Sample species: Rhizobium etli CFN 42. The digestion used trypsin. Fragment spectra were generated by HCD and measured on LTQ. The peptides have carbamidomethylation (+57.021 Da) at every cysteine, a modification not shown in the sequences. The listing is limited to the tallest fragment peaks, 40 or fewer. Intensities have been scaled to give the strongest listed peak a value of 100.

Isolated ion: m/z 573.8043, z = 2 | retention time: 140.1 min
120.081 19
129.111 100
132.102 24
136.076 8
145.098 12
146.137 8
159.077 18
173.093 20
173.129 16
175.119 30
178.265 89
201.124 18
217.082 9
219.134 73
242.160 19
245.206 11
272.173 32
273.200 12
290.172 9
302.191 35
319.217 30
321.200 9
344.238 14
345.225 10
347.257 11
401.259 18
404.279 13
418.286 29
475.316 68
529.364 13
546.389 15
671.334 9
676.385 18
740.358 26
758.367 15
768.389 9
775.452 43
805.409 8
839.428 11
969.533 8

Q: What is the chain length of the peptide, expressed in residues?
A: The peptide has 12 residues.

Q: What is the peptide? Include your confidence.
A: TALQDAASVASL
Certainty: near certain

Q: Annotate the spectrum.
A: y2 219.134, b8-H2O 740.358, y1 132.102, b2 173.093, y2-H2O 201.124, b8 758.367, a2 145.098, b9-H2O 839.428, y3 290.172, b7 671.334